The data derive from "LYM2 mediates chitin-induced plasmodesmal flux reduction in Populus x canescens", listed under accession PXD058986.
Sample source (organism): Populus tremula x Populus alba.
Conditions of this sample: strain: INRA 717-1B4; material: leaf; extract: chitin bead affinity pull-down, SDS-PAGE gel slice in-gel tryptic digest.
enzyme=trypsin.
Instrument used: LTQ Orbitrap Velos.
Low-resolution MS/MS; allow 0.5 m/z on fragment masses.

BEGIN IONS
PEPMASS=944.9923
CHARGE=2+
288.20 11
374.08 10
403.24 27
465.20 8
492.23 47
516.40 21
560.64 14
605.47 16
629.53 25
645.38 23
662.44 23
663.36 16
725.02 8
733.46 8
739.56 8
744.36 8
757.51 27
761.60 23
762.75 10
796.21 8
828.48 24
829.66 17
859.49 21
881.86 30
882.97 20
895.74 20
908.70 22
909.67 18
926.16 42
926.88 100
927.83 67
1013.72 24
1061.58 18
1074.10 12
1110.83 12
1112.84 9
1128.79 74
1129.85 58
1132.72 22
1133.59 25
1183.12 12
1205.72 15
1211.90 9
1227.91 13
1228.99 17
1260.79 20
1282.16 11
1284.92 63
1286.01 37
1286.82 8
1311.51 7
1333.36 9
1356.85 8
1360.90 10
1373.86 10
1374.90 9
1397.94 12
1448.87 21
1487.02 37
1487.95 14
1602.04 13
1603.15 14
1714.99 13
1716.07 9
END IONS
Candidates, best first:
- (+57.02)-AYEALGVDANAQLLDIR (prob. 0.60)
- AYE(+57.02)ALGVDANAQLLDIR (prob. 0.10)
Localization is not certain.
What each peak is, taking the likeliest candidate: 288.20 y2 | 516.40 y4 | 629.53 y5 | 757.51 y6 | 828.48 y7 | 1013.72 y9 | 1128.79 y10 | 1227.91 y11 | 1284.92 y12 | 1397.94 y13 | 492.23 b4 | 605.47 b5 | 662.44 b6 | 761.60 b7 | 1061.58 b10 | 1132.72 b11 | 1260.79 b12 | 1373.86 b13 | 1487.02 b14 | 1602.04 b15 | 1714.99 b16 | 739.56 y6-H2O | 1356.85 b13-NH3 | 733.46 a7 | 403.24 y3 or b3-H2O | 762.75 b7 isotope | 1129.85 y10 isotope | 1286.01 y12 isotope | 1374.90 b13 isotope | 1487.95 b14 isotope | 1603.15 b15 isotope | 1716.07 b16 isotope